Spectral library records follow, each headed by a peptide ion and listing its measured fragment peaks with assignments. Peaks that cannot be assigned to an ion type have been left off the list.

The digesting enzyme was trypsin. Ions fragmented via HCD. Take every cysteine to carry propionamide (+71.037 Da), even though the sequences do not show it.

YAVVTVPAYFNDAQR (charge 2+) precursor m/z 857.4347
120.081 2 imm(F)
136.076 8 imm(Y)
143.118 2 int(AV-CO)
169.097 2 int(PA)
171.113 3 int(AV)
171.149 2 int(VV-CO)
175.119 4 y1+
183.113 2 int(VT-H2O)
199.143 1 int(VV)
201.123 4 int(VT)
207.112 5 a2+
235.107 21 b2+
270.180 2 int(AVV)
282.181 6 int(VVT-H2O)
300.192 2 int(VVT)
334.176 20 b3+
374.214 8 y3+
405.249 4 a4+
433.244 4 b4+
506.297 2 a5+
516.281 23 b5-H2O+
534.291 5 b5+
541.254 2 y9++
615.351 4 b6-H2O+
750.355 3 y6+
913.415 3 y7+
984.458 3 y8+
1064.484 4 y9-NH3+
1081.504 100 y9+
1180.570 9 y10+
1281.620 16 y11+
1380.681 6 y12+
Match confidence: near certain

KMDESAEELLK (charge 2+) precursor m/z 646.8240
101.108 6 a1+
102.055 7 imm(E)
104.053 4 imm(M)
129.102 100 y1-H2O+
130.086 23 y1-NH3+
147.113 36 y1+
201.087 3 int(AE)
242.186 5 y2-H2O+
259.092 3 int(EE)
260.142 5 b2+
260.196 18 y2+
373.280 7 y3+
375.169 6 b3+
502.325 6 y4+
631.363 4 y5+
638.307 7 precursor-NH3++
702.402 4 y6+
789.435 11 y7+
791.328 4 b7+
903.344 5 b8-NH3+
918.475 9 y8+
920.363 19 b8+
1146.539 7 b10+
1164.542 21 y10+
Match confidence: near certain